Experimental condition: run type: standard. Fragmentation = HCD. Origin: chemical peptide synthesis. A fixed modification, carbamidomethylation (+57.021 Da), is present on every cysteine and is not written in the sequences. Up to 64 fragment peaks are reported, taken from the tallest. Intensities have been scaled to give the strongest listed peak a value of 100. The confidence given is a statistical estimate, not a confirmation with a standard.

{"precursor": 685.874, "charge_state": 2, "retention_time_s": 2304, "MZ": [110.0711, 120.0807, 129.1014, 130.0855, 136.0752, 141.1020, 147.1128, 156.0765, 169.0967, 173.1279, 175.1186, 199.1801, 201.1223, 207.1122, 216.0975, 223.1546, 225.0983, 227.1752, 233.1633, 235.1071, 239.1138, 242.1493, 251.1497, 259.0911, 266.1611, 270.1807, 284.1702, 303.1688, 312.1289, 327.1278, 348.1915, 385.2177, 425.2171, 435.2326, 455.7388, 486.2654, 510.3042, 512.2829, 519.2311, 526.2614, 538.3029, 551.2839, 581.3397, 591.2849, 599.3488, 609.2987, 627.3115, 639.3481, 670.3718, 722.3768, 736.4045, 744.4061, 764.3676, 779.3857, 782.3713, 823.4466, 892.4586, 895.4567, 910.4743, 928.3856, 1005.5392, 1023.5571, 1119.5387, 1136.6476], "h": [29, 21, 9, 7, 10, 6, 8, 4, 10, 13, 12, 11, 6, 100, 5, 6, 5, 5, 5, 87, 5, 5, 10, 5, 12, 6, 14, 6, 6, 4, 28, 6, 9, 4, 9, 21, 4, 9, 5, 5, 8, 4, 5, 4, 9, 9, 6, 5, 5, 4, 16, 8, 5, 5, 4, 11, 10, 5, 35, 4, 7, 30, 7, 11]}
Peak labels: 147.1128 (y1 +K); 284.1702 (y2 +H); 385.2177 (y3 +T); 486.2654 (y4 +T); 599.3488 (y5 +L); 736.4045 (y6 +H); 823.4466 (y7 +S); 910.4743 (y8 +S); 455.7388 (y8²⁺); 1023.5571 (y9 +L); 512.2829 (y9²⁺); 1136.6476 (y10 +I); 235.1071 (b2 +SF); 348.1915 (b3 +I); 129.1014 (y1-H2O); 130.0855 (y1-NH3); 266.1611 (y2-H2O); 581.3397 (y5-H2O); 892.4586 (y8-H2O); 1005.5392 (y9-H2O); 207.1122 (a2); 173.1279 (internal-LS-CO); 199.1801 (internal-IL-CO); 201.1223 (internal-LS); 223.1546 (internal-HL-CO); 225.0983 (internal-SH); 227.1752 (internal-IL); 239.1138 (internal-TH); 251.1497 (internal-HL); 312.1289 (internal-SSH); 110.0711 (immonium H); 120.0807 (immonium F)
Top hit: SFILSSHLTTHK - 0.99
Formula: C62H99N17O18; Calculated monoisotopic mass: 1369.7354 Da; Intensity explained: 75%; Backbone bonds with an ion: 10 of 11; Observed mass: 1369.733 Da